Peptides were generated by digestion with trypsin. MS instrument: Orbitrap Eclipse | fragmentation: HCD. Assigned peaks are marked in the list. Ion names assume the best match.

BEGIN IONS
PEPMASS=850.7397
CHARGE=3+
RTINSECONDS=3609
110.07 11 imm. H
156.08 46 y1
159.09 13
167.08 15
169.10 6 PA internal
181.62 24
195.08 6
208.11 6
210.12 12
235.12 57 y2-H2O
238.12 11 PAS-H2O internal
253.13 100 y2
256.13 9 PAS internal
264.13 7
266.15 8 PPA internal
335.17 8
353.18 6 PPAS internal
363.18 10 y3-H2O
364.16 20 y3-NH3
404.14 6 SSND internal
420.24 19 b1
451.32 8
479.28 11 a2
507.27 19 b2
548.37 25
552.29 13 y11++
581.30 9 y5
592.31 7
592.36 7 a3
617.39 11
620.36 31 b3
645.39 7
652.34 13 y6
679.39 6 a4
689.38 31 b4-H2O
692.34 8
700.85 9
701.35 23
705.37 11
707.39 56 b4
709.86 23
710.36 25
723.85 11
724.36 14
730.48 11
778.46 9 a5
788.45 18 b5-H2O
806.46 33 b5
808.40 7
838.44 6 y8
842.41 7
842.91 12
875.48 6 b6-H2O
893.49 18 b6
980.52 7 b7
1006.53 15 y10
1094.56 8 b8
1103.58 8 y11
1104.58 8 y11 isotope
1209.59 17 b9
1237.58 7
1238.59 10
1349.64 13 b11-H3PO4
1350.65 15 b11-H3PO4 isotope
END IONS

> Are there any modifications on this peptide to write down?
Yes. Modification entry: a TMTpro tag on the N-terminus and phosphorylation on S11.

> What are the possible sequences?
1. (tmtpro)-DSLSVSSNDAS(ph)PPASVASLQPH, secure

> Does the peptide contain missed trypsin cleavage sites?
Count: 0.

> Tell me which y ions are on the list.
y1, y2, y5, y6, y8, y10 and y11.